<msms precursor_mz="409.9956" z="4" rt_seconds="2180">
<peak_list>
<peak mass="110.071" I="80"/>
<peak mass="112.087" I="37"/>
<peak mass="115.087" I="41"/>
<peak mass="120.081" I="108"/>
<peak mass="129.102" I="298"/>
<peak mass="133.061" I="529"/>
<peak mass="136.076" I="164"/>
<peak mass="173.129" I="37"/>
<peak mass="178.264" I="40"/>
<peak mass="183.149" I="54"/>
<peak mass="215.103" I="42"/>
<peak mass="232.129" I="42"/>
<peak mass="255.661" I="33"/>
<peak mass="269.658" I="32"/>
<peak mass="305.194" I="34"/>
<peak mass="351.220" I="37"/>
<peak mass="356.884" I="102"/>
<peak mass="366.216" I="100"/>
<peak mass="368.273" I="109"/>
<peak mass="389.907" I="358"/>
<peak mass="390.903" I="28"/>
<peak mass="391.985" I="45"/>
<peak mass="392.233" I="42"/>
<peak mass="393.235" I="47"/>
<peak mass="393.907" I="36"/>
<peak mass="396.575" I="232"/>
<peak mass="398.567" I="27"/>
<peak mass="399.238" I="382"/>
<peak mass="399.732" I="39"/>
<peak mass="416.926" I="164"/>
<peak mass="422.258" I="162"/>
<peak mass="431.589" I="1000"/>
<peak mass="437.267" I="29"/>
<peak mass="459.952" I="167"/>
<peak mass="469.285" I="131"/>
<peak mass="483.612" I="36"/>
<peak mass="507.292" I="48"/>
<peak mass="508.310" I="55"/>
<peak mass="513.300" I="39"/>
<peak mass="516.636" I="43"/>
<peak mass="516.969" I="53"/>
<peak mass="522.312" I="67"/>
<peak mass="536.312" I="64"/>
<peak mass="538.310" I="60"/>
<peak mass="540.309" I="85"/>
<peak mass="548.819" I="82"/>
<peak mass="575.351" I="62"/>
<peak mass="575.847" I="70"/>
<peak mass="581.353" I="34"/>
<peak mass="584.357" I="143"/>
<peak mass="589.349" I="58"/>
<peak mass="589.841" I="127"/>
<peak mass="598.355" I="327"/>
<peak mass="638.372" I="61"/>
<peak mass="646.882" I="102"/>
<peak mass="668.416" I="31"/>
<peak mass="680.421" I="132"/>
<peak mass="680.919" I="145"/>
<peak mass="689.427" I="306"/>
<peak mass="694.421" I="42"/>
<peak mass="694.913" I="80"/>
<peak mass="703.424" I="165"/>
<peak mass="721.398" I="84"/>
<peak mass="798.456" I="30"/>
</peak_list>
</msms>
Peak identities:
133.061	y1
232.129	y2
798.456	b7
399.732	b7^2+
513.300	b9^2+
548.819	b10^2+
366.216	b10^3+
598.355	b11^2+
399.238	b11^3+
646.882	b12^2+
431.589	b12^3+
703.424	b13^2+
469.285	b13^3+
215.103	y2-NH3
540.309	b10-NH3^2+
589.349	b11-H2O^2+
589.841	b11-NH3^2+
638.372	b12-NH3^2+
694.421	b13-H2O^2+
694.913	b13-NH3^2+
173.129	a2
112.087	imm R-NH3
Candidates: {"SIVRRADRAAVPIVN": "99%"}
Mods: none | Molecular formula: C70H125N25O20 | Calculated monoisotopic mass: 1635.9533 Da | Precursor mass error: +0.0 ppm | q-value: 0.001 | Source protein: Collagen alpha-1(XVIII) chain (COL18A1, P39060) | Species: Homo sapiens | Stretches of unproven order: S1-D7, R8-A9

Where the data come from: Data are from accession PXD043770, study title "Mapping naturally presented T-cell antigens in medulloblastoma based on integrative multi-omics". Taxon: Homo sapiens. Experimental condition: material: brain tumor tissue; clinical group: medulloblastoma; extract: HLA class II immunoprecipitation (Tü39 and L243). No digest: the peptides were measured without adding a protease. Instrument: Orbitrap Fusion Lumos (fragmentation by HCD).